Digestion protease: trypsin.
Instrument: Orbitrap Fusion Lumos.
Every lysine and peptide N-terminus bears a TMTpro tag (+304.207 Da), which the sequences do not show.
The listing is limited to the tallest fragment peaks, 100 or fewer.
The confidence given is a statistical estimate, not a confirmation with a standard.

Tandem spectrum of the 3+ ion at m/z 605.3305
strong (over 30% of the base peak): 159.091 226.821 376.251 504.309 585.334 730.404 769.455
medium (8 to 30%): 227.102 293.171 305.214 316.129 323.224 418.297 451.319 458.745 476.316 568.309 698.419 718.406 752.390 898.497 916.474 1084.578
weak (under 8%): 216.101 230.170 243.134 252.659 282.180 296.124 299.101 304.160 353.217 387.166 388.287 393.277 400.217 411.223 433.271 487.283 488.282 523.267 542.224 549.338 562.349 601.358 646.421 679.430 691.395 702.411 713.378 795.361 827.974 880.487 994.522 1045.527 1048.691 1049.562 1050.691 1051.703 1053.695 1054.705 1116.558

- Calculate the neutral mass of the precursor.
  The expression (m/z − 1.00728) × 3 evaluates to 1812.970 Da.

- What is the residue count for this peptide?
  13 amino acid residues.

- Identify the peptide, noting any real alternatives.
  AQPEWEALPAIER
Probability correct: 0.99

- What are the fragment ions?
  304.160 [y2]; 488.282 [y4]; 585.334 [y5]; 293.171 [y5^2]; 698.419 [y6]; 769.455 [y7]; 898.497 [y8]; 1084.578 [y9]; 376.251 [b1]; 504.309 [b2]; 601.358 [b3]; 730.404 [b4]; 916.474 [b5]; 1045.527 [b6]; 1116.558 [b7]; 400.217 [y3-17]; 568.309 [y5-17]; 880.487 [y8-18]; 487.283 [b2-17]; 713.378 [b4-17]; 476.316 [a2]; 702.411 [a4]; 227.102 [int(PE)]; 243.134 [int(IE)]; 282.180 [int(ALP)]; 316.129 [int(EW)]; 353.217 [int(ALPA)]; 387.166 [int(WEA)]; 411.223 [int(EALP)]; 542.224 [int(PEWE)]; 159.091 [imm. W]; 305.214 [whole tag]